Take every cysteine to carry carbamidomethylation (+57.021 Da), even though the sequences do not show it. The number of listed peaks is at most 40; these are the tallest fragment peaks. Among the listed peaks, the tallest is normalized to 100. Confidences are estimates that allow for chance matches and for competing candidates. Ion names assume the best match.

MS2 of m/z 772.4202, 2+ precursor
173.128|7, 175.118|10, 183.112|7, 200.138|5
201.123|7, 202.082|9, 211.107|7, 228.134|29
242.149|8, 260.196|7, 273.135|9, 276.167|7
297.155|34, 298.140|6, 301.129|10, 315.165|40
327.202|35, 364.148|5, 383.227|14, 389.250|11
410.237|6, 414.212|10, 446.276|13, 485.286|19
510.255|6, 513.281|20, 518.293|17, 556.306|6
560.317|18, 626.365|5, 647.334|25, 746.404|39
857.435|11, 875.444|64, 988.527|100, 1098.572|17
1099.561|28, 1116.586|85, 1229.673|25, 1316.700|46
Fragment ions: 173.128: int(SL-CO) | 175.118: y1 | 183.112: int(SL-H2O) | 200.138: a2 | 201.123: int(SL) | 202.082: int(NS) | 211.107: b2-NH3 | 228.134: b2 | 242.149: int(LQ) | 276.167: y2 | 297.155: b3-H2O | 298.140: b3-NH3 | 315.165: b3 | 389.250: y3 | 410.237: b4-H2O | 518.293: y4 | 556.306: b5 | 647.334: y5 | 746.404: y6 | 857.435: y7-H2O | 875.444: y7 | 988.527: y8 | 1098.572: y9-H2O | 1099.561: y9-NH3 | 1116.586: y9 | 1229.673: y10 | 1316.700: y11
Best hit: INSLQLEVEELTR, probability 0.99
Molecular formula: C66H114N18O24; Error: +0.3 ppm; Bonds covered: 11 of 12; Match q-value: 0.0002; Observed mass: 1542.826 Da

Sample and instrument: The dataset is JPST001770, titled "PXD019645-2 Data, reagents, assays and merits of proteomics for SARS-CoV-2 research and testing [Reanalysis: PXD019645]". The study provides deep-scale proteomes of cell lines used in SARS-CoV-2 research (Calu-3, Caco-2, ACE2-transfected A549 and Vero E6) and follows proteome changes in Vero E6 cells on viral infection. It also builds spectral libraries for DIA and PRM assays of SARS-CoV-2 proteins. Cleaved with trypsin. Data were collected on Orbitrap Fusion Lumos.